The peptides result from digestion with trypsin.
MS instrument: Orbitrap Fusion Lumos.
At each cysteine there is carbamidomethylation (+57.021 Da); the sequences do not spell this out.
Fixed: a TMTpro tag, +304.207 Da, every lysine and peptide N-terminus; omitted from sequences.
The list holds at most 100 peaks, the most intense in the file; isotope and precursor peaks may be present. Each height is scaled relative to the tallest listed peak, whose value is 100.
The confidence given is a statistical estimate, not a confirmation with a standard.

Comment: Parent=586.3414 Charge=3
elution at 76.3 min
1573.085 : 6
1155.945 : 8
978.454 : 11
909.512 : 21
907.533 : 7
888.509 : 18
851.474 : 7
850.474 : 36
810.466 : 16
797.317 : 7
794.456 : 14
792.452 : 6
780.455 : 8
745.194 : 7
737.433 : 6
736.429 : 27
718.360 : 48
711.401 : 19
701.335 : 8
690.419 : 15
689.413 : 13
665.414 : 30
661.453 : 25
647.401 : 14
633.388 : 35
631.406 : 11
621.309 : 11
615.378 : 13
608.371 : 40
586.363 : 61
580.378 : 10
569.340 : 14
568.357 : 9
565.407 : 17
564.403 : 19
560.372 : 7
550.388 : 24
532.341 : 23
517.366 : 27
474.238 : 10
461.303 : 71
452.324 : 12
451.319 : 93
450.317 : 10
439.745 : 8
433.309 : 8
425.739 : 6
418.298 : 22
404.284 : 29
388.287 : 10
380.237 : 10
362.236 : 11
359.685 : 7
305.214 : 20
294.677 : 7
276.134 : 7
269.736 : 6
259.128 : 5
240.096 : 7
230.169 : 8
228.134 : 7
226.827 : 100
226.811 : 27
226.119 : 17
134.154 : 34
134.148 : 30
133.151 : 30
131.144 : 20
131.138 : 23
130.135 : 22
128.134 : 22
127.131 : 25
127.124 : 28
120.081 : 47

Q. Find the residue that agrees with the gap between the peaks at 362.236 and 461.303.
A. Between the peaks lies a gap of 99.067, matching valine (V), for which the residue mass is 99.068.

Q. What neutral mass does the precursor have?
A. Mass (neutral) 1756.002 Da, computed as (m/z − 1.00728) × 3.

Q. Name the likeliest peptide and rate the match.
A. GVFQNLES[Formyl]VK
Estimated probability: 0.90
Not ruled out: none

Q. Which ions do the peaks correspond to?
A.
imm(F) 120.081
reporter ion 127.124
reporter ion 127.131
reporter ion 128.134
reporter ion 130.135
reporter ion 131.138
reporter ion 131.144
reporter ion 133.151
reporter ion 134.148
reporter ion 134.154
intact tag 305.214
b1 362.236
a2 433.309
y1 451.319
y1 iso1 452.324
b2 461.303
y2 550.388
a3 580.378
b3 608.371
y3-H2O 647.401
y3 665.414
b4 736.429
b4 iso1 737.433
y4 794.456
b5 850.474
b5 iso1 851.474
y5 907.533

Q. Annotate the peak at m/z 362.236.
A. The signal at m/z 362.236 corresponds to b1, namely the first residue (G), charge 1+.

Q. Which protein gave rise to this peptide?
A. TolQ protein (tolQ, Q6MQI9), residues 188 to 197.

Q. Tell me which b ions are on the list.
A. b1, b2, b3, b4 and b5.

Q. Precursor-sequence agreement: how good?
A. The calculated m/z comes out at 586.3412, for an error of +0.4 ppm.